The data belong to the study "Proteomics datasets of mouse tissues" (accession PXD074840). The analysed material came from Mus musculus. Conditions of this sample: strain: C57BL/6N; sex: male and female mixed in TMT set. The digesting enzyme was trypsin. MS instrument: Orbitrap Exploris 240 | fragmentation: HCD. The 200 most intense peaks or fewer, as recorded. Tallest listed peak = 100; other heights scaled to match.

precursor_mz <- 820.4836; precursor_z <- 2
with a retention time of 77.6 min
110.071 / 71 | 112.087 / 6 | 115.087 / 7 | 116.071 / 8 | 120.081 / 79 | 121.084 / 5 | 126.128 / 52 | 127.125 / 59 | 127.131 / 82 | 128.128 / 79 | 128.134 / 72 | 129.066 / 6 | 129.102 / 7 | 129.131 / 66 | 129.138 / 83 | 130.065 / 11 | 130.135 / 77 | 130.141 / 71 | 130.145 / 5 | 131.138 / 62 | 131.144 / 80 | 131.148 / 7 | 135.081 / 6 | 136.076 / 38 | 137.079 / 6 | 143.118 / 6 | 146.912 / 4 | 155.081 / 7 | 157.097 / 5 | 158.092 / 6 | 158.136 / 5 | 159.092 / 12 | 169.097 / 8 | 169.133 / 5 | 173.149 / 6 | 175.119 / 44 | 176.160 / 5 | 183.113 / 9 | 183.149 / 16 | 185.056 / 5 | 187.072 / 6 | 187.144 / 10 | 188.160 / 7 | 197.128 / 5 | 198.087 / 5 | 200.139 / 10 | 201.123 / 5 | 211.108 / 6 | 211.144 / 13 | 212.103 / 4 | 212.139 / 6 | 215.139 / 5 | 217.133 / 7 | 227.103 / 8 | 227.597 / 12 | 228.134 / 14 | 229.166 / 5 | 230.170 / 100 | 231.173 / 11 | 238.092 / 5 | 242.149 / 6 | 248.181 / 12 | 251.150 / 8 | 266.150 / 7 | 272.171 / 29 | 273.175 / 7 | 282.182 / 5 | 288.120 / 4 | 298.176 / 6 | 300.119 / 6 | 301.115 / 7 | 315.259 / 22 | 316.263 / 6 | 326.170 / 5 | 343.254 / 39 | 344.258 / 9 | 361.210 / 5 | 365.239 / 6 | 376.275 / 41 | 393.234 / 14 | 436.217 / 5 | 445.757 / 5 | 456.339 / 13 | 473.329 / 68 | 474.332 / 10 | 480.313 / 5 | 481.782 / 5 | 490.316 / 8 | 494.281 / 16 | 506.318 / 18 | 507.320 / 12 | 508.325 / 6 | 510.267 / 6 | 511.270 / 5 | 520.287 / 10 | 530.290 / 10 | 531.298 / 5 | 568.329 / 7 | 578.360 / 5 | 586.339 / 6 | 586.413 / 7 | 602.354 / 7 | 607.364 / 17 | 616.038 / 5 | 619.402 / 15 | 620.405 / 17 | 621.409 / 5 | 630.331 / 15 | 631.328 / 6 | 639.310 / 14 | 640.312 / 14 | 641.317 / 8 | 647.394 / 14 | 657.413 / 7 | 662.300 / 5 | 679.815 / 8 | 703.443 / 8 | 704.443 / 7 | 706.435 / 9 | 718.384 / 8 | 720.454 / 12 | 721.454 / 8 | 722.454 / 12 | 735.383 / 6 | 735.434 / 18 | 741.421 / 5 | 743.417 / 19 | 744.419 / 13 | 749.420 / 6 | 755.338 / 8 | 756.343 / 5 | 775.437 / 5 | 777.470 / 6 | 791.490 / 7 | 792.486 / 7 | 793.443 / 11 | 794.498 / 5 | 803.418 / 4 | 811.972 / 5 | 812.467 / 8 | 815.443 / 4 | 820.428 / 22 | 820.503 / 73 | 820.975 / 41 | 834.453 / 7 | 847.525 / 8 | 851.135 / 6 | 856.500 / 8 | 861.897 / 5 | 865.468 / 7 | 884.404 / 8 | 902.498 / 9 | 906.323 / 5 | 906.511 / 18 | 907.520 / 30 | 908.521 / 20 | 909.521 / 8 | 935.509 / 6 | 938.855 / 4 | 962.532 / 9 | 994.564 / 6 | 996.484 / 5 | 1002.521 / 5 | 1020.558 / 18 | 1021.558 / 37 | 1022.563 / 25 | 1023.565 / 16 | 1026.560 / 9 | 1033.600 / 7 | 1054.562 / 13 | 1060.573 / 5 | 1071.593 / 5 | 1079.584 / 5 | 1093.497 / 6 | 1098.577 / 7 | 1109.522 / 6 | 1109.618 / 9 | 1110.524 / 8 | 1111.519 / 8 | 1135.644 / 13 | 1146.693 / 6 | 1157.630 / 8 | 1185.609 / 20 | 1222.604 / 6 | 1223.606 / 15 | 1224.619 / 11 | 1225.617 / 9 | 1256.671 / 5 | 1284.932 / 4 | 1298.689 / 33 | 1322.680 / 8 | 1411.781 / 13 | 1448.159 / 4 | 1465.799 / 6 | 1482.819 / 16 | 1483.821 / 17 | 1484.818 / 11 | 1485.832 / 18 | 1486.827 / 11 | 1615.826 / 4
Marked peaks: 230.170: cleaved tag; 129.138: reporter; 127.131: reporter; 131.144: reporter; 128.128: reporter; 120.081: imm. F; 130.135: reporter; 128.134: reporter; 130.141: reporter; 473.329: y(2); 129.131: reporter; 131.138: reporter; 127.125: reporter; 126.128: reporter; 376.275: y(1); 136.076: imm. Y; 607.364: b(3); 494.281: b(2); 393.234: b(1); 1054.562: b(6); 159.092: imm. W; 793.443: b(4); 231.173: cleaved tag 13C; 474.332: y(2) 13C; 1026.560: a(6); 812.467: prec-NH3 2+ 13C; 847.525: y(5); 1033.600: y(6); 131.148: reporter; 586.413: y(3); 1146.693: y(7); 365.239: a(1); 137.079: imm. Y 13C; 811.972: prec-NH3 2+; 121.084: imm. F 13C; 130.145: reporter; 775.437: b(4)-H2O
Best match: [+229.1629]-YTLWNFLPK[+229.1629]
Estimated confidence: 99%
Modifications: a TMT 6/10/11-plex tag on the N-terminus and a TMT 6/10/11-plex tag on K9 | Calculated mass: 1638.9539 Da | Error: -0.8 ppm | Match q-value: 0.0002 | Protein: Phospholipid-transporting ATPase 11C (Atp11c, Q9QZW0) | Residues: 50-58 | Taxon: Mus musculus | Order not shown by the fragments: N5-F6